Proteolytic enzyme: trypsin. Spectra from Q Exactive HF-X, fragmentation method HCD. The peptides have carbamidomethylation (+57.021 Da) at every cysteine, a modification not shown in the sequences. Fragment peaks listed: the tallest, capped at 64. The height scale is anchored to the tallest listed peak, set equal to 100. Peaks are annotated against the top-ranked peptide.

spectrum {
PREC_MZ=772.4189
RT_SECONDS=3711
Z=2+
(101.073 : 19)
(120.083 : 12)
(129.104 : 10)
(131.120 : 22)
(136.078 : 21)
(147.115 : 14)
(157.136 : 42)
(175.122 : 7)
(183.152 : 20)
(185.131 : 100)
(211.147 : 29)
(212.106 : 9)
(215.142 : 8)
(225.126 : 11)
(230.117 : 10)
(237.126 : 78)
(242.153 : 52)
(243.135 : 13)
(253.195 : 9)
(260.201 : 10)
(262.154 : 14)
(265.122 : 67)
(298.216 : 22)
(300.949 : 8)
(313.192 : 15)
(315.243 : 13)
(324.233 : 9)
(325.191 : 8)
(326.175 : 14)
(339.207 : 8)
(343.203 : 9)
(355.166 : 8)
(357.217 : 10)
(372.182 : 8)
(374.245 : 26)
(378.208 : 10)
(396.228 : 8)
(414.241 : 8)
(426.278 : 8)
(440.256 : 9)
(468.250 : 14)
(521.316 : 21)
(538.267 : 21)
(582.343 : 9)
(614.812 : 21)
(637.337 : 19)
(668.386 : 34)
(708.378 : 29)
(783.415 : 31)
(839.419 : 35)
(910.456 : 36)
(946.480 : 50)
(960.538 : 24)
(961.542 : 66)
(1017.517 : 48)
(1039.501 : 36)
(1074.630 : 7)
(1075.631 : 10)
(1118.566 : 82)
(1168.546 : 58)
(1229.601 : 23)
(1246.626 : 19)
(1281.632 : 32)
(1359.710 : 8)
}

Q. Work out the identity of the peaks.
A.
147.115: y1 +K
260.201: y2 +L
374.245: y3 +N
521.316: y4 +F
668.386: y5 +F
783.415: y6 +D
946.480: y7 +Y
1017.517: y8 +A
1118.566: y9 +T
1246.626: y10 +Q
1359.710: y11 +L
185.131: b2 +LA
298.216: b3 +L
426.278: b4 +Q
129.104: y1-18
357.217: y3-17
1229.601: y10-17
614.812: y10-18^2+
157.136: a2
313.192: internal ALQ
325.191: internal LQT-18
343.203: internal LQT
414.241: internal ALQT
101.073: Imm-Q
120.083: Imm-F
136.078: Imm-Y

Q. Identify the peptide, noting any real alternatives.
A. LALQTAYDFFNLK
Certainty: 90%
Looks chimeric with: TYIEEAMAVFESR/2 at m/z 773.38, with y1 175.122, y2 262.154, b2 265.122, b3 378.208, y4 538.267, y5 637.337, y6 708.378, y7 839.419, y8 910.456, y9 1039.501, y10 1168.546, y11 1281.632